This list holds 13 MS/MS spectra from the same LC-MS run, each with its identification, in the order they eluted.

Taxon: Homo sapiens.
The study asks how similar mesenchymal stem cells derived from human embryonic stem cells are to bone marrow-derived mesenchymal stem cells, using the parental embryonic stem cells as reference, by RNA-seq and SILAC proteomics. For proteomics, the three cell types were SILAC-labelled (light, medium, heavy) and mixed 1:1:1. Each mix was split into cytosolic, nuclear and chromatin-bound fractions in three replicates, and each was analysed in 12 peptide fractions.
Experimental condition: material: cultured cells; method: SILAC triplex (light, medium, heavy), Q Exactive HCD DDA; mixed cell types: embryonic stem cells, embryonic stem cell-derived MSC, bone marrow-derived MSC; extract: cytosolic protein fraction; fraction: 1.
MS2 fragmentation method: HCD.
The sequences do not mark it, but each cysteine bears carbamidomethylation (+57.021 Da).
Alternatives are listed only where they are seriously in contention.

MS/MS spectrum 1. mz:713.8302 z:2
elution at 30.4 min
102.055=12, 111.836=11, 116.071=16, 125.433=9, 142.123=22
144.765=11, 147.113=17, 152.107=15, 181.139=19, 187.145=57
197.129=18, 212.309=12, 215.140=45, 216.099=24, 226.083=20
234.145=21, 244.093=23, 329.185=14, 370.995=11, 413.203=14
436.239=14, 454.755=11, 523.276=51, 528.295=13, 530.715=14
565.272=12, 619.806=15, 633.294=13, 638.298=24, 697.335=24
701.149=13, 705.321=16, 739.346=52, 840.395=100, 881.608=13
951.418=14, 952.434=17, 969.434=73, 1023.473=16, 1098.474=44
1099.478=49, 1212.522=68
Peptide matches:
#1 LTNEETTDSTTSK - 99%
Theoretical neutral mass: 1425.6471 Da
Error: -0.9 ppm
Assigned peaks: 840.40: y8 | 969.43: y9 | 1212.52: y11 | 187.15: a2 | 739.35: y7 | 523.28: y5 | 1099.48: y10 iso1 | 215.14: b2 | 1098.47: y10 | 638.30: y6 | 216.10: int TN | 244.09: int NE | 234.15: y2 | 226.08: int NE-18 | 197.13: b2-18 | 147.11: y1 | 705.32: p-17^2 | 951.42: y9-18 | 329.19: b3 | 436.24: y4 | 102.06: immonium E

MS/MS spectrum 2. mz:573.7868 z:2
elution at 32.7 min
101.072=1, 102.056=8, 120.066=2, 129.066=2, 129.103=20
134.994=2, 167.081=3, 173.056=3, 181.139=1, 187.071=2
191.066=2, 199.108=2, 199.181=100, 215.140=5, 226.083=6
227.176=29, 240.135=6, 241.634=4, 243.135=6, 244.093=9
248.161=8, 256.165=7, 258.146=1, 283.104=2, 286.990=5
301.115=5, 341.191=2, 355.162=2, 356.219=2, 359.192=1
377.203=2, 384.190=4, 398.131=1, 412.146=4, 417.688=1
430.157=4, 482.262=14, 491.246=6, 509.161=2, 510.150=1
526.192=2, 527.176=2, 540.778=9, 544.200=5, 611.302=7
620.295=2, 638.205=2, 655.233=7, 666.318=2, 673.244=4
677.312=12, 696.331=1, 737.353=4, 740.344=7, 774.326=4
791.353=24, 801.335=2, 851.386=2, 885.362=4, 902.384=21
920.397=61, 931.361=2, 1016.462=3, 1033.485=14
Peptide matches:
#1 IIENGENEKT - 99%
Theoretical neutral mass: 1145.5564 Da
Error: +2.3 ppm
Assigned peaks: 199.18: a2 | 920.40: y8 | 227.18: b2 | 791.35: y7 | 902.38: y8-18 | 1033.49: y9 | 677.31: y6 | 244.09: int EN | 248.16: y2 | 102.06: y1-18 | 243.14: int IE | 226.08: int EN-18 | 240.14: int EK-18 | 491.25: y4 | 215.14: int IE-28 | 301.12: int ENG | 774.33: y7-17 | 430.16: int ENGE | 1016.46: y9-17 | 187.07: int GE | 283.10: int ENG-18 | 356.22: b3 | 377.20: y3 | 620.30: y5 | 120.07: y1 | 359.19: y3-18 | 258.15: int EK

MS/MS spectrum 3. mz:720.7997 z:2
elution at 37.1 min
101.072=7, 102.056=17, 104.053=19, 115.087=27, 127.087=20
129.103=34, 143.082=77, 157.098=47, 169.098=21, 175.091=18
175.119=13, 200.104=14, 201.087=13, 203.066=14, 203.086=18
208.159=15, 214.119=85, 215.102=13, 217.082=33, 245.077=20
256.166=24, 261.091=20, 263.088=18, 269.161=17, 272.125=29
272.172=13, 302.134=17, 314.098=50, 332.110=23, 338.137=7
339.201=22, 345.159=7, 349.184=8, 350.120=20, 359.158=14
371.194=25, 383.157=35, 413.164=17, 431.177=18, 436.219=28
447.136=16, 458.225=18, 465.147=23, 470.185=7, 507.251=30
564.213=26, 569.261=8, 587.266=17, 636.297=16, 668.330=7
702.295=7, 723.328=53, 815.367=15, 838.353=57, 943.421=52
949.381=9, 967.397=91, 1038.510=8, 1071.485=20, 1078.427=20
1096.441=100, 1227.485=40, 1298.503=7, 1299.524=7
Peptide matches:
#1 AAAMEEDSEASSSR - 99%
Theoretical neutral mass: 1439.5835 Da
Error: +1.0 ppm
Assigned peaks: 1096.44: y10 | 967.40: y9 | 214.12: b3 | 143.08: b2 | 838.35: y8 | 723.33: y7 | 314.10: int EDS-18 | 1227.49: y11 | 217.08: int SE | 507.25: y5 | 436.22: y4 | 115.09: a2 | 332.11: int EDS | 1078.43: y10-18 | 261.09: int ME | 245.08: int ED | 104.05: immonium M | 203.09: int AM | 175.09: int AM-28 | 102.06: immonium E | 636.30: y6 | 203.07: int DS | 175.12: y1 | 201.09: int EA | 949.38: y9-18 | 349.18: y3 | 345.16: b4

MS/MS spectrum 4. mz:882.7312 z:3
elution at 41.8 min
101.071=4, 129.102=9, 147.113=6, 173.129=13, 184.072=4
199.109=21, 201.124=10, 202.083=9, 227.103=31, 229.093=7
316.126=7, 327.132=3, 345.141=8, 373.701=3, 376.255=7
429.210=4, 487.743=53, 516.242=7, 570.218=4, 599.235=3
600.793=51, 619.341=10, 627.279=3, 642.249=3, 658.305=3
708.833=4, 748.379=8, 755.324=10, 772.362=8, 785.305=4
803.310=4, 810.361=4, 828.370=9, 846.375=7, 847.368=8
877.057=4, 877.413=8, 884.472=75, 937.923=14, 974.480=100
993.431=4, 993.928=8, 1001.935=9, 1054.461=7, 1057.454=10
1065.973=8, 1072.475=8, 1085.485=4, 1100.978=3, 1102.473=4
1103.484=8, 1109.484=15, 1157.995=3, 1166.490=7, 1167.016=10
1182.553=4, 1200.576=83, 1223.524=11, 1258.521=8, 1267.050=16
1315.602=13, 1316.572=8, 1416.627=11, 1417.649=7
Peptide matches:
#1 ISNNSQQSNEQTDPEPEENETKK - 99%
Theoretical neutral mass: 2645.1689 Da
Error: +1.1 ppm
Assigned peaks: 974.48: y8 | 1200.58: y10 | 487.74: y8^2 | 600.79: y10^2 | 227.10: int PE | 199.11: int PE-28 | 1267.05: y22^2 | 1109.48: y19^2 | 937.92: y16^2 | 1315.60: y11 | 173.13: a2 | 1416.63: y12 | 1223.52: y21^2 | 201.12: b2 | 619.34: y5 | 755.32: b7-17 | 1057.45: y18-17^2 | 129.10: y1-18 | 202.08: int SN | 1001.94: y17^2 | 828.37: y14-18^2 | 1065.97: y18^2 | 748.38: y6 | 1258.52: y22-17^2 | 345.14: int QTD | 877.41: y7 | 993.93: y17-17^2 iso1 | 772.36: b7 | 229.09: int NN | 316.13: int SNN | 516.24: b5 | 376.26: y3 | 147.11: y1 | 429.21: b4 | 1102.47: b10 | 101.07: immonium Q | 1182.55: y10-18 | 184.07: int SN-18 | 708.83: y12^2 | 993.43: y17-17^2 | 877.06: p-17^3 | 1158.00: y20-17^2 | 658.31: y11^2 | 327.13: int QTD-18 | 627.28: b6-17 | 1100.98: y19-17^2 | 599.24: int PEENE

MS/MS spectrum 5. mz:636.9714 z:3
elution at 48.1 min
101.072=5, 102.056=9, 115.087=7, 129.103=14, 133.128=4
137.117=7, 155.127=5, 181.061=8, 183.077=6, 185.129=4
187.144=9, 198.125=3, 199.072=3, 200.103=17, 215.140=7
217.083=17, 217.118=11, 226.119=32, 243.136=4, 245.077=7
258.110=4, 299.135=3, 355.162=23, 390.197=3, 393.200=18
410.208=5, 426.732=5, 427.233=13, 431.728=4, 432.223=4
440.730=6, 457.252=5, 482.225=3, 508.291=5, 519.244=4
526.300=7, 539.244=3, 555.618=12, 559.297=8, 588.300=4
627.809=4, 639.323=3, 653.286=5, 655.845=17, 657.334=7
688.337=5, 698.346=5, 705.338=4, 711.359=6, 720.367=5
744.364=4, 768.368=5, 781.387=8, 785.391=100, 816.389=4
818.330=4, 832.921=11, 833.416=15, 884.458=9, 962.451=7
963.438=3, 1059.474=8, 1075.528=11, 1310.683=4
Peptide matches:
#1 DEPQEPSNKVPEQQRQ - 90%
Theoretical neutral mass: 1907.8973 Da
Error: -2.6 ppm
Assigned peaks: 785.39: y6 | 355.16: int EPQ | 393.20: y6^2 | 217.08: a2 | 655.85: y11^2 | 833.42: y14^2 iso1 | 427.23: int PSNK | 555.62: y14^3 | 832.92: y14^2 | 102.06: immonium E | 884.46: y7 | 559.30: y4 | 245.08: b2 | 526.30: int PSNKV | 711.36: y12-18^2 | 101.07: immonium Q | 688.34: y5 | 768.37: y6-17 | 720.37: y12^2 | 653.29: int PQEPSN | 1310.68: y11 | 299.14: int PSN | 539.24: int PQEPS | 639.32: int PEQQR

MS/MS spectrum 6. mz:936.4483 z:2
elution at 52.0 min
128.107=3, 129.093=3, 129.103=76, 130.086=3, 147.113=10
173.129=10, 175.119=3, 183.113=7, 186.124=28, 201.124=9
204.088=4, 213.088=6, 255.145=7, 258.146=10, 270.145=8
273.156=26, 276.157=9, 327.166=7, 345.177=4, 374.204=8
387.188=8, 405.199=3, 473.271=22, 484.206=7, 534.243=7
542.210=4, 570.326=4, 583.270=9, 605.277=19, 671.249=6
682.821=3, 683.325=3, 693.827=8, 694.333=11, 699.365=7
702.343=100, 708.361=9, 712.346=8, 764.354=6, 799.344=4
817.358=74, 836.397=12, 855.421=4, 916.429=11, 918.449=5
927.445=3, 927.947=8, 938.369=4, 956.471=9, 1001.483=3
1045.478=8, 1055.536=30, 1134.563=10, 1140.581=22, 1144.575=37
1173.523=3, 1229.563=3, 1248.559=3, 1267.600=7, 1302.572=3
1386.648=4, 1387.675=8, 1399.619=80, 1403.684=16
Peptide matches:
#1 VTSGKPEQEVPDAEEEK - 99%
Theoretical neutral mass: 1870.8796 Da
Error: +1.3 ppm
Assigned peaks: 1399.62: y12 | 129.10: y1-18 | 817.36: y7 | 1055.54: b10 | 186.12: int GK | 273.16: int SGK | 473.27: b5 | 605.28: y5 | 836.40: y15^2 | 916.43: y8 | 147.11: y1 | 173.13: a2 | 258.15: y2-18 | 1134.56: b11-18 | 276.16: y2 | 956.47: b9 | 201.12: b2 | 583.27: int PEQEV | 1045.48: y9 | 270.15: b3-18 | 927.95: p-17^2 | 374.20: int TSGK | 387.19: y3-18 | 327.17: b4-18 | 484.21: int PEQE | 1267.60: b12 | 534.24: y4 | 699.37: b7 | 255.15: int SGK-18 | 183.11: b2-18 | 764.35: y13^2 | 671.25: int PDAEEE | 213.09: int PD | 799.34: y7-18 | 542.21: int PDAEE | 345.18: b4 | 570.33: b6 | 927.45: p-18^2 | 1173.52: y10 | 405.20: y3 | 130.09: y1-17 | 1302.57: y11

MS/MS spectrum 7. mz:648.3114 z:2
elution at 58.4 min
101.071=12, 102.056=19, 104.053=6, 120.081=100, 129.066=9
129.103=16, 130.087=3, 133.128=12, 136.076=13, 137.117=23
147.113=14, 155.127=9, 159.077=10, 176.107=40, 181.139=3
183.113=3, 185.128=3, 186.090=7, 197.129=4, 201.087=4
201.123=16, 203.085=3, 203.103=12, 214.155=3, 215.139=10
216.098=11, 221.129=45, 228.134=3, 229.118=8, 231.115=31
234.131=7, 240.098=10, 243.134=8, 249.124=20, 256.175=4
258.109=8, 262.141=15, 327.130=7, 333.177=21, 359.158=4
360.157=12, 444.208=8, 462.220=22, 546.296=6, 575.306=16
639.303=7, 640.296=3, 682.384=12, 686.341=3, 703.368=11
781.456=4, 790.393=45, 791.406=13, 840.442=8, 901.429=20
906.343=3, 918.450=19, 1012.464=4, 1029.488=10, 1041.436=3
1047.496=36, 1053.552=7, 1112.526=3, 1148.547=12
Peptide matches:
#1 FTEQSQLEADK - 99%
Theoretical neutral mass: 1294.6041 Da
Error: +3.2 ppm
Assigned peaks: 120.08: immonium F | 221.13: a2 | 790.39: y7 | 1047.50: y9 | 231.12: b2-18 | 462.22: y4 | 333.18: y3 | 249.12: b2 | 901.43: y8-17 | 102.06: immonium E | 918.45: y8 | 575.31: y5 | 129.10: y1-18 | 262.14: y2 | 147.11: y1 | 101.07: immonium Q | 360.16: b3-18 | 1148.55: y10 | 703.37: y6 | 216.10: int QS | 215.14: int LE-28 | 240.10: int EQ-18 | 1029.49: y9-18 | 243.13: int LE | 444.21: y4-18 | 258.11: int EQ | 639.30: p-18^2 | 359.16: int TEQ | 201.09: int EA | 130.09: y1-17 | 686.34: y6-17

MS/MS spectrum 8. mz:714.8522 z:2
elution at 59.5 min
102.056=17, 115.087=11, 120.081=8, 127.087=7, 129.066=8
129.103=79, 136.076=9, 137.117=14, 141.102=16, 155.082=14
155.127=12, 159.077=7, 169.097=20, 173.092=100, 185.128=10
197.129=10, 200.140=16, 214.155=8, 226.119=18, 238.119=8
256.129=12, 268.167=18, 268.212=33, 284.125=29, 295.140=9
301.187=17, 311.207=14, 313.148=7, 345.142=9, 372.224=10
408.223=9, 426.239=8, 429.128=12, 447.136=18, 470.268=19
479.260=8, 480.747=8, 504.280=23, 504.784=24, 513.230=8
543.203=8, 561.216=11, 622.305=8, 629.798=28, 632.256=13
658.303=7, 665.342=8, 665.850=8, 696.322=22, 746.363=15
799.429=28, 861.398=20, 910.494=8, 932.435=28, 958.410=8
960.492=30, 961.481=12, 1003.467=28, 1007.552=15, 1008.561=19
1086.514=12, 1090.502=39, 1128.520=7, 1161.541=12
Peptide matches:
#1 LGPASAADTGSEAKPG - 99%
Theoretical neutral mass: 1427.6892 Da
Error: +0.4 ppm
Assigned peaks: 173.09: y2 | 1090.50: y12 | 1003.47: y11 | 932.44: y10 | 629.80: y14^2 | 861.40: y9 | 268.17: b3 | 226.12: int GPA | 102.06: immonium E | 301.19: y3 | 746.36: y8 | 155.08: y2-18 | 1161.54: y13 | 256.13: int PAS | 372.22: y4 | 408.22: b5-18 | 345.14: int SAAD | 479.26: b6-18 | 426.24: b5 | 238.12: int PAS-18 | 513.23: int PASAAD | 1128.52: b13

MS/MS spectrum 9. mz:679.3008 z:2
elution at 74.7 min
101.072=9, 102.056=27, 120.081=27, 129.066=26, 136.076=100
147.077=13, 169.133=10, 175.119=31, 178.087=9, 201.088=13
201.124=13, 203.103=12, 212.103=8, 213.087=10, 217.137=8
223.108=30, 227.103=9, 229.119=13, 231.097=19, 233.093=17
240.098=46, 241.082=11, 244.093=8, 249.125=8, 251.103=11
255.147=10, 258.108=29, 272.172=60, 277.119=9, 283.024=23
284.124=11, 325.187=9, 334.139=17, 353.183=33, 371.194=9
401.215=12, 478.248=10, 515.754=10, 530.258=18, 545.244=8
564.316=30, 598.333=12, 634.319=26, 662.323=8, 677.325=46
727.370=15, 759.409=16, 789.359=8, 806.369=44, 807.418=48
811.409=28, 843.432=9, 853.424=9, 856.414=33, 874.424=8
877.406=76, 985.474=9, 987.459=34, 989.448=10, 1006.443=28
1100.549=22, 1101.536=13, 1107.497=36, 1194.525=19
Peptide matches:
#1 YSTEAEFEEPR - 99%
Theoretical neutral mass: 1356.5834 Da
Error: +2.7 ppm
Assigned peaks: 136.08: immonium Y | 877.41: y7 | 272.17: y2 | 677.33: y5 | 806.37: y6 | 1107.50: y9 | 175.12: y1 | 223.11: a2 | 1006.44: y8 | 120.08: immonium F | 102.06: immonium E | 231.10: int TE | 1194.53: y10 | 530.26: y4 | 334.14: b3-18 | 233.09: b2-18 | 201.09: int EA | 203.10: int TE-28 | 401.22: y3 | 251.10: b2 | 213.09: int TE-18 | 255.15: y2-17 | 227.10: int EP | 277.12: int EF | 545.24: y9-18^2 | 249.13: int EF-28

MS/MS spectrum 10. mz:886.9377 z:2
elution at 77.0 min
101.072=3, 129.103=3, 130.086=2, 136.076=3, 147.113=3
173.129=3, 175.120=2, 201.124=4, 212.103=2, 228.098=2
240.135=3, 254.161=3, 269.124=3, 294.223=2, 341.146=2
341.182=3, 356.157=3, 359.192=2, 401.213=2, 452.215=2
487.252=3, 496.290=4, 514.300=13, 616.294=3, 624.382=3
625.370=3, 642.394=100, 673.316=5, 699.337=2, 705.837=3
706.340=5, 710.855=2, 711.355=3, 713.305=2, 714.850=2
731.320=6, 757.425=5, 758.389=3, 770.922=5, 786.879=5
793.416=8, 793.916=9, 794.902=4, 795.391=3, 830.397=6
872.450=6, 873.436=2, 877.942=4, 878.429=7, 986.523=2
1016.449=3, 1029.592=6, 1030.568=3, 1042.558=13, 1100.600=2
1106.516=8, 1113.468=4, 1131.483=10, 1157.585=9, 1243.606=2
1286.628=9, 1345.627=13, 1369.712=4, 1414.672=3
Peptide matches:
#1 LSGTQEDGLDDPRLEK - 99%
Theoretical neutral mass: 1771.8588 Da
Error: +1.1 ppm
Assigned peaks: 642.39: y5 | 1042.56: y9 | 1131.48: b11 | 1157.59: y10 | 1286.63: y11 | 878.43: p-17^2 | 872.45: y7 | 830.40: y15^2 | 731.32: b7 | 786.88: y14^2 | 757.43: y6 | 201.12: b2 | 877.94: p-18^2 | 496.29: int PRLE | 1113.47: b11-18 | 240.14: b3-18 | 101.07: immonium Q | 616.29: b6 | 625.37: y5-17 | 147.11: y1 | 624.38: y5-18 | 487.25: b5 | 173.13: a2 | 129.10: y1-18 | 254.16: int PR | 1016.45: b10 | 1414.67: y12 | 341.18: b4-18 | 713.31: b7-18 | 359.19: b4 | 130.09: y1-17 | 699.34: y12-17^2

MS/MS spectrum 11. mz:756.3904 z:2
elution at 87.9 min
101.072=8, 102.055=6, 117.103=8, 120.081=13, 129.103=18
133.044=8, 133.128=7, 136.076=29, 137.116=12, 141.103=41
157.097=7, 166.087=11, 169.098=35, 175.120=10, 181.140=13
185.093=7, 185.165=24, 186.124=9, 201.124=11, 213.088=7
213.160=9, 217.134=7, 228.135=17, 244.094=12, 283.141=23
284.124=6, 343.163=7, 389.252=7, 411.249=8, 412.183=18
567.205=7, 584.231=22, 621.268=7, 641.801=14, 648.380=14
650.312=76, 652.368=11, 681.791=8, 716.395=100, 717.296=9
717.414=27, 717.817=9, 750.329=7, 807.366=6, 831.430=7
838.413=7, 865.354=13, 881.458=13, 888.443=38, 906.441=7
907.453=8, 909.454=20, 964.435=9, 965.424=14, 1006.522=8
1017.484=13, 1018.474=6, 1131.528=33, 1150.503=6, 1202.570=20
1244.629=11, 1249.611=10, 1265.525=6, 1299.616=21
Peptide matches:
#1 LVPANEGDPTETLR - 99%
Theoretical neutral mass: 1510.7627 Da
Error: +2.3 ppm
Assigned peaks: 716.40: y6 | 650.31: y12^2 | 888.44: y8 | 1131.53: y10 | 185.17: a2 | 283.14: int PAN | 584.23: int PANEGD | 1299.62: y12 | 1202.57: y11 | 412.18: int PANE | 641.80: y12-17^2 | 1017.48: y9 | 175.12: y1 | 213.16: b2 | 831.43: y7 | 389.25: y3 | 102.06: immonium E

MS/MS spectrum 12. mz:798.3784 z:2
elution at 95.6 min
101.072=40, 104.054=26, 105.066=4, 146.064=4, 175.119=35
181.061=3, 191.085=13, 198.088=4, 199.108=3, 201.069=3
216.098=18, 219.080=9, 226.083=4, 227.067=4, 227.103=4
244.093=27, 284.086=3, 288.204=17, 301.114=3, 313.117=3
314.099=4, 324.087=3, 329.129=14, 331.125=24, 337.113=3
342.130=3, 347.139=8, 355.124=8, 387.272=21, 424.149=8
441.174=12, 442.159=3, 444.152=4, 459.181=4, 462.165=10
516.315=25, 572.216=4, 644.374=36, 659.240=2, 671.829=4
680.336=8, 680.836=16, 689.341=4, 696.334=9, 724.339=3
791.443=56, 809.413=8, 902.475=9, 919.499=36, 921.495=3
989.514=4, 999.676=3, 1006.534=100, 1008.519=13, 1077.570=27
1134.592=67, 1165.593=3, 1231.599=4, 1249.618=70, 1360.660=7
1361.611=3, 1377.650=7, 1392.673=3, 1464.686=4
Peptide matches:
#1 MSQDGASQFQEVIR - 99%
Theoretical neutral mass: 1594.7410 Da
Error: +0.8 ppm
Assigned peaks: 1006.53: y8 | 1249.62: y11 | 1134.59: y10 | 791.44: y6 | 101.07: immonium Q | 919.50: y7 | 644.37: y5 | 175.12: y1 | 244.09: int QD | 1077.57: y9 | 104.05: immonium M | 516.32: y4 | 331.13: int SQD | 387.27: y3 | 216.10: int SQ | 288.20: y2 | 329.13: b3-18 | 191.09: a2 | 462.17: b4 | 219.08: b2 | 902.48: y7-17 | 680.34: y12-18^2 | 347.14: b3 | 1360.66: y12-17 | 572.22: b6-18 | 1231.60: y11-18 | 198.09: int SQ-18 | 689.34: y12^2 | 989.51: y8-17 | 444.15: b4-18 | 201.07: b2-18 | 724.34: y13-17^2 | 301.11: int QDG | 313.12: int SQD-18 | 659.24: b7-18

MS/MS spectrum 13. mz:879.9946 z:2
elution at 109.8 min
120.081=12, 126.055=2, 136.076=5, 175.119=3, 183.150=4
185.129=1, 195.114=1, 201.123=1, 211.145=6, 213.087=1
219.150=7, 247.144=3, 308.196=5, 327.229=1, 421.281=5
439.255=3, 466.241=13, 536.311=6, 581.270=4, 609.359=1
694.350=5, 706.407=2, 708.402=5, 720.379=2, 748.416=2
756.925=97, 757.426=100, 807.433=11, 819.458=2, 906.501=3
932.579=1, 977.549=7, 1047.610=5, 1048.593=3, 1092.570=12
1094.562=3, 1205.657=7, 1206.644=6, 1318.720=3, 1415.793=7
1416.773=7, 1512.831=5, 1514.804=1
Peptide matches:
#1 FVPPLLDAVLIDYQR - 99%
Theoretical neutral mass: 1757.9716 Da
Error: +1.7 ppm
Assigned peaks: 757.43: y13^2 iso1 | 756.93: y13^2 | 466.24: y3 | 1092.57: y9 | 120.08: immonium F | 807.43: y6 | 1205.66: y10 | 977.55: y8 | 219.15: a2 | 1415.79: y12 | 536.31: int PPLLD | 211.15: int PL | 136.08: immonium Y | 421.28: int PPLL | 708.40: y12^2 | 1512.83: y13 | 694.35: y5 | 308.20: int PPL | 1047.61: b10-18 | 183.15: int PL-28 | 581.27: y4 | 1318.72: y11 | 906.50: y7 | 175.12: y1 | 247.14: b2 | 439.26: int PLLD | 748.42: y13-17^2 | 195.11: int PP | 609.36: int PLLDAV